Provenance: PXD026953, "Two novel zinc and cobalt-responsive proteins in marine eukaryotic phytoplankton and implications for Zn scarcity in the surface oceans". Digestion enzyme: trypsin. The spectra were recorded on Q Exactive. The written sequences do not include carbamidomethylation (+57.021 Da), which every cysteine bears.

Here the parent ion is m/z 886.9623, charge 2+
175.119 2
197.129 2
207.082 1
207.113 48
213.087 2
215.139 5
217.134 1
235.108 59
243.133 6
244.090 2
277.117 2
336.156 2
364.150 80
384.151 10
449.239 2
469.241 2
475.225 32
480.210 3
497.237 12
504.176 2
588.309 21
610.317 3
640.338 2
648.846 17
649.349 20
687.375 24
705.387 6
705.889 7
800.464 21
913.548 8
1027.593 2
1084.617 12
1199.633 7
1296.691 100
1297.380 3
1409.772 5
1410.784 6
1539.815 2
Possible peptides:
  SFELPDGNIIVIGNER, secure, 99%
Mods: none
Theoretical neutral mass: 1771.9105 Da
Bonds covered: 12 of 15
Peaks accounted for:
* 175.119 = y1+
* 207.113 = a2+
* 213.087 = int(PD)
* 215.139 = int(EL-CO)
* 235.108 = b2+
* 243.133 = int(EL)
* 244.090 = int(NE)
* 277.117 = int(FE)
* 336.156 = a3+
* 364.150 = b3+
* 384.151 = int(PDGN)
* 475.225 = y4+
* 497.237 = int(PDGNI)
* 588.309 = y5+
* 610.317 = int(PDGNII)
* 640.338 = y12-NH3++
* 648.846 = y12++
* 649.349 = y12++ iso1
* 687.375 = y6+
* 705.387 = y13++
* 705.889 = y13++ iso1
* 800.464 = y7+
* 913.548 = y8+
* 1027.593 = y9+
* 1084.617 = y10+
* 1199.633 = y11+
* 1296.691 = y12+
* 1409.772 = y13+
* 1410.784 = y13+ iso1